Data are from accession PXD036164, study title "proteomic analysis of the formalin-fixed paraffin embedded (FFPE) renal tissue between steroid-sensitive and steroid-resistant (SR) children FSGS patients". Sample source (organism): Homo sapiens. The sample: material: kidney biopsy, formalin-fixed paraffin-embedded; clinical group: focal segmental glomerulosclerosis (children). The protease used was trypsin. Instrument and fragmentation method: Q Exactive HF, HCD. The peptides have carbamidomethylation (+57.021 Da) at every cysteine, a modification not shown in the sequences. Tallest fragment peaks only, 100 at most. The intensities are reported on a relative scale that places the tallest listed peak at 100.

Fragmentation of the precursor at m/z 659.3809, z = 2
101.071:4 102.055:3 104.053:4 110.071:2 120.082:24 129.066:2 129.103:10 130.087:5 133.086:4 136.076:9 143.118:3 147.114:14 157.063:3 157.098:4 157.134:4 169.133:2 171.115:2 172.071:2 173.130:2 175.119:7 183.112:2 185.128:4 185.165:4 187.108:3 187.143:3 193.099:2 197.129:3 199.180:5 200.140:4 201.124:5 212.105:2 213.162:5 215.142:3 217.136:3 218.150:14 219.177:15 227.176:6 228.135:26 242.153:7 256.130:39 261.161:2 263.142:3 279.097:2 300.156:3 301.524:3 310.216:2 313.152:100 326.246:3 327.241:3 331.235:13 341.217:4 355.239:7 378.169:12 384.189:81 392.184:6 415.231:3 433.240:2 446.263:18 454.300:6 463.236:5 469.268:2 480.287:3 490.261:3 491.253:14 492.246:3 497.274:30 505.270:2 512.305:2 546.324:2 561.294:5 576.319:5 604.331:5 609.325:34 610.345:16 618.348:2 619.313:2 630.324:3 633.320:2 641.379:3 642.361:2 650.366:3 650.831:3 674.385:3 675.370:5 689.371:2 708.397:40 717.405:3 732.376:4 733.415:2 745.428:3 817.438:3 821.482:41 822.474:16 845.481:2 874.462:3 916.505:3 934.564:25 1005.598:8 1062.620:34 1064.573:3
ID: (+27.99)-GAVGALLVYDIAK
Estimated probability: 90%
Other candidates: n/a
Mods: formylation on the N-terminus; Calculated mass: 1316.7340 Da; Intensity explained: 73%; Cleavages seen: 11 of 12
What each peak is:
ion	m/z
y1	147.114
y2	218.150
y3	331.235
y4	446.263
y5	609.325
y6	708.397
y7	821.482
y8	934.564
y9	1005.598
y10	1062.620
b2	157.063
b3	256.130
b4	313.152
b5	384.189
b6	497.274
y1-H2O	129.103
y1-NH3	130.087
y2-H2O	200.140
y2-NH3	201.124
a2	129.066
a3	228.135
parent-H2O^2+	650.366
int. AV-CO	143.118
int. VG	157.098
int. AL-CO	157.134
int. AV	171.115
int. AL	185.128
int. LV-CO	185.165
int. LL-CO	199.180
int. LV	213.162
int. LL	227.176
int. GAL	242.153
int. VY	263.142
int. YD	279.097
int. DIA	300.156
int. LLV	326.246
int. VGAL	341.217
int. VYD	378.169
int. YDI	392.184
int. LVYD	491.253
imm Y	136.076